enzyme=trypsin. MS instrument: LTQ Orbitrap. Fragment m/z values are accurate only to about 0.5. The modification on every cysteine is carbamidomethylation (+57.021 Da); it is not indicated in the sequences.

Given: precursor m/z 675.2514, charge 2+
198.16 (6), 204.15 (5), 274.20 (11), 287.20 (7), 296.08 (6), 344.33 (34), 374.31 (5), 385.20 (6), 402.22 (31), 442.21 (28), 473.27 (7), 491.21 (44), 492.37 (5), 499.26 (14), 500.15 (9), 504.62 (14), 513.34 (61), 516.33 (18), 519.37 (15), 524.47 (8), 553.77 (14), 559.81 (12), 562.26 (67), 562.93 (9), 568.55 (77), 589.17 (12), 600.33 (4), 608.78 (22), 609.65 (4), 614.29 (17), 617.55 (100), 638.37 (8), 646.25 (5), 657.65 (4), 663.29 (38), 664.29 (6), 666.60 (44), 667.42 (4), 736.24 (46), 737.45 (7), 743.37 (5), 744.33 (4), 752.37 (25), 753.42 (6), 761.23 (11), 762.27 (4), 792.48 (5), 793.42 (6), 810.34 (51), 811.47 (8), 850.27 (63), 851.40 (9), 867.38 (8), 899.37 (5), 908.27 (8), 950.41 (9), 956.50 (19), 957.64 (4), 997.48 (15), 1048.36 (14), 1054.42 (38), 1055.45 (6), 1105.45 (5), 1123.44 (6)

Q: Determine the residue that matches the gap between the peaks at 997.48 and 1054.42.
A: Between the peaks lies a gap of 56.94, matching glycine (G), for which the residue mass is 57.02.

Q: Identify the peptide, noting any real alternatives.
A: AGS(ph)GFNFFGT(ph)GK (secure, 99%)

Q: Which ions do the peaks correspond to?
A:
ion	m/z
b3-H3PO4	198.16
y2	204.15
y3-H3PO4	287.20
b3	296.08
y4-H3PO4	344.33
y3	385.20
b5-H3PO4	402.22
y4	442.21
y5-H3PO4	491.21
y5-H3PO4 13C	492.37
y8++	499.26
b6-H3PO4	516.33
y10-H3PO4++	562.26
y5	589.17
b6	614.29
y6-H3PO4	638.37
b7-H3PO4	663.29
b7-H3PO4 13C	664.29
p-H2O++	666.60
y6	736.24
b7-H2O	743.37
y7-H3PO4	752.37
y7-H3PO4 13C	753.42
b7	761.23
b7 13C	762.27
b8-H3PO4	810.34
b8-H3PO4 13C	811.47
y7	850.27
y7 13C	851.40
b9-H3PO4	867.38
y8-H3PO4	899.37
b8	908.27
y9-H3PO4	956.50
y9-H3PO4 13C	957.64
y8	997.48
b10-H3PO4	1048.36
y9	1054.42
y9 13C	1055.45
b11-H3PO4	1105.45
y10-H3PO4	1123.44